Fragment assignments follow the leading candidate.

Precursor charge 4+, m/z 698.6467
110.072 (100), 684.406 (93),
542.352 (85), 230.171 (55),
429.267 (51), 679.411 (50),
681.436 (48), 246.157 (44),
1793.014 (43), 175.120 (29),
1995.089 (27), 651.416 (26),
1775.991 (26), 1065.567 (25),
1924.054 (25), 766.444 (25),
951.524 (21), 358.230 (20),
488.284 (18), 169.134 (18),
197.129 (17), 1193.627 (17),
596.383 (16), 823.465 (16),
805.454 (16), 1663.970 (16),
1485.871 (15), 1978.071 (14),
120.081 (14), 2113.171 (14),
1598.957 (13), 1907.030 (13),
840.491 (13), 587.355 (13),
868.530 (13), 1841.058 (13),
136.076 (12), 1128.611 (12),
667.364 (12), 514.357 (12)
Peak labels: 110.072 = imm. H, 169.134 = internal-PV-CO, 175.120 = y1, 197.129 = internal-PV, 230.171 = intact tag, 246.157 = y2, 358.230 = b1, 429.267 = b2, 488.284 = y4, 514.357 = a3, 542.352 = b3, 587.355 = y5, 651.416 = a4, 679.411 = b4, 684.406 = y6, 766.444 = b5, 805.454 = b6-H2O, 823.465 = b6, 868.530 = y8, 951.524 = b7, 1065.567 = b8, 1128.611 = y10, 1193.627 = b9, 1485.871 = y11, 1598.957 = y12, 1663.970 = b11, 1775.991 = b12-NH3, 1793.014 = b12, 1841.058 = y14, 1907.030 = b13-NH3, 1924.054 = b13, 1978.071 = b14-NH3, 1995.089 = b14, 2113.171 = y17
Top candidate: (+229.16)-QALHSGQNQLK(+229.16)EMAIPVLEAR, probability 99%
Mods: a TMT 6/10/11-plex tag on the N-terminus and a TMT 6/10/11-plex tag on K11 | Formula: C116[13C]8H209N33[15N]2O35S | Monoisotopic mass: 2790.5580 Da | Intensity explained: 90% | Protein: Delta-1-pyrroline-5-carboxylate synthase (ALDH18A1, P54886) | Measured neutral mass: 2790.558 Da | Stretches of unproven order: L18-E19

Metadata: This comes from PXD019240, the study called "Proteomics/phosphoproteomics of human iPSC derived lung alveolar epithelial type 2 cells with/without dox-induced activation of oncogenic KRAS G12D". The sample comes from Homo sapiens. The sample: strain: iPSC line with NKX2-1 GFP and SFTPC tdTomato reporters; material: iPSC-derived alveolar epithelial type 2 cells; genotype: doxycycline-inducible KRAS G12D in AAVS1; extract: whole proteome; tmt mix: doxycycline vs vehicle. Digested with trypsin. Acquisition was done on Q Exactive HF-X. Peaks come from MaxQuant's processed lists, in which most multiply charged fragments are given as 1+.